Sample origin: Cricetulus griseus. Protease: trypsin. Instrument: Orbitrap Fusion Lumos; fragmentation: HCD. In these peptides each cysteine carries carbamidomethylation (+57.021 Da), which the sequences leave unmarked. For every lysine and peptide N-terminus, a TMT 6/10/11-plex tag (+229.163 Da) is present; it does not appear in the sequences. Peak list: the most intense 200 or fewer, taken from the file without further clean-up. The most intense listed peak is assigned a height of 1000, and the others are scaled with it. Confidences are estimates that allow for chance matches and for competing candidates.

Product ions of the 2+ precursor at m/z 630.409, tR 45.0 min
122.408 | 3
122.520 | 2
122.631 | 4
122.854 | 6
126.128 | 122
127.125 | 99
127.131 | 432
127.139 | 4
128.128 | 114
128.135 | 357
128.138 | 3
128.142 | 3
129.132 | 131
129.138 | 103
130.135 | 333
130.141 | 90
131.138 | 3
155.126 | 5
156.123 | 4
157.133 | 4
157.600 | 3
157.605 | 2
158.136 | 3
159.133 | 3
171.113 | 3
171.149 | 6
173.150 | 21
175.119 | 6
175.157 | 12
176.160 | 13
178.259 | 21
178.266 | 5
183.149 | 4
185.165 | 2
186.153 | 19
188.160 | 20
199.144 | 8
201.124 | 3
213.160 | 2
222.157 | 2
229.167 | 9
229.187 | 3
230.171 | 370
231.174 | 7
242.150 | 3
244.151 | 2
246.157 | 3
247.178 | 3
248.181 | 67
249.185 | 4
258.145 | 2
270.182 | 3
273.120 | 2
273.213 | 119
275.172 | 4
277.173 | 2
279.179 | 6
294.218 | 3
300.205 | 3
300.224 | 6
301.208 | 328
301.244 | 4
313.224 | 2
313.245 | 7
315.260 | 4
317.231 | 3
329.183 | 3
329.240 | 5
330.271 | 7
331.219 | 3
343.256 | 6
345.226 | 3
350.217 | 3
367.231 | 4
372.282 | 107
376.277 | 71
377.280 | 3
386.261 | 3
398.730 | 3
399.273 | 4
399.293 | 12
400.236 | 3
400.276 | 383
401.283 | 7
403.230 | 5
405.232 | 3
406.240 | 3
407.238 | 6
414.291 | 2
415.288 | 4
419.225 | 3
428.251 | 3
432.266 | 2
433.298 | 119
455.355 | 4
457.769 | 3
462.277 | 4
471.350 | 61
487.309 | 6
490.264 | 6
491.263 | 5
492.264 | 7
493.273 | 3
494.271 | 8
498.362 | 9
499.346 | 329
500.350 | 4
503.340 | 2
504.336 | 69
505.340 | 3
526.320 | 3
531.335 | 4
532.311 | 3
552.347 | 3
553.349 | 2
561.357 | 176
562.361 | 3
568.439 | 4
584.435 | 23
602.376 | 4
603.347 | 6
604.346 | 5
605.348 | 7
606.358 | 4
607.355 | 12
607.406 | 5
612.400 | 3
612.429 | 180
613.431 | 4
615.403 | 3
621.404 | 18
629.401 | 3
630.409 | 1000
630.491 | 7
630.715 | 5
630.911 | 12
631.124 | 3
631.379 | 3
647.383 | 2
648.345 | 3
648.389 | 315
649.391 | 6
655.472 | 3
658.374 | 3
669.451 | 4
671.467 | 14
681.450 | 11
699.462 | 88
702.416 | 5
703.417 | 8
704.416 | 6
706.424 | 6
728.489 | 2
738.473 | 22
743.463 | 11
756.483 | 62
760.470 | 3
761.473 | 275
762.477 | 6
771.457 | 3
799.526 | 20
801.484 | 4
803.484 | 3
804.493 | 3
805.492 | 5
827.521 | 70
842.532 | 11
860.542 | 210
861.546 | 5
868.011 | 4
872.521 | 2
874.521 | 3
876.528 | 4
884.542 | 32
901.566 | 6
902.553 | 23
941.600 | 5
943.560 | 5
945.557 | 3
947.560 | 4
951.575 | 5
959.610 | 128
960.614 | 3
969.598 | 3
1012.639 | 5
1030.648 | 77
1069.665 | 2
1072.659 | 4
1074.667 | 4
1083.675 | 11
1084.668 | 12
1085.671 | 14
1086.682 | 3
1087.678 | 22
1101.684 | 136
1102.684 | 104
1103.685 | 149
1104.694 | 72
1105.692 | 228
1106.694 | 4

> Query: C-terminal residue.
Lysine, written K.

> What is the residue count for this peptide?
The peptide has 9 residues.

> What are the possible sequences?
AVVLSGAGK (0.99)

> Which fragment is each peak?
126.128 (reporter), 127.125 (reporter), 127.131 (reporter), 127.139 (reporter), 128.128 (reporter), 128.135 (reporter), 128.138 (reporter), 128.142 (reporter), 129.132 (reporter), 129.138 (reporter), 130.135 (reporter), 130.141 (reporter), 131.138 (reporter), 171.149 (int VV-CO), 185.165 (int VL-CO), 199.144 (int VV), 201.124 (int LS), 213.160 (int VL), 230.171 (cleaved tag), 231.174 (cleaved tag 13C), 258.145 (int LSG), 273.120 (int SGAG), 273.213 (a_1), 301.208 (b_1), 329.183 (int LSGA), 372.282 (a_2), 376.277 (y_1), 377.280 (y_1 13C), 400.276 (b_2), 401.283 (b_2 13C), 415.288 (y_2-H2O), 433.298 (y_2), 471.350 (a_3), 487.309 (y_3-NH3), 499.346 (b_3), 500.350 (b_3 13C), 504.336 (y_3), 505.340 (y_3 13C), 561.357 (y_4), 562.361 (y_4 13C), 584.435 (a_4), 612.429 (b_4), 613.431 (b_4 13C), 621.404 (precursor-H2O^2), 630.409 (precursor^2), 630.911 (precursor^2 13C), 648.389 (y_5), 649.391 (y_5 13C), 671.467 (a_5), 681.450 (b_5-H2O), 699.462 (b_5), 728.489 (a_6), 738.473 (b_6-H2O), 743.463 (y_6-H2O), 756.483 (b_6), 761.473 (y_6), 762.477 (y_6 13C), 799.526 (a_7), 827.521 (b_7), 842.532 (y_7-H2O), 860.542 (y_7), 861.546 (y_7 13C), 884.542 (b_8), 941.600 (y_8-H2O), 959.610 (y_8), 960.614 (y_8 13C)

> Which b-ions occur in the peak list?
b1, b2, b3, b4, b5, b6, b7 and b8.

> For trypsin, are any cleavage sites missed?
Count: 0.

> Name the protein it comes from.
Delta(3,5)-Delta(2,4)-dienoyl-CoA isomerase, mitochondrial (Ech1, A0A8C2QK02), residues 104 to 112.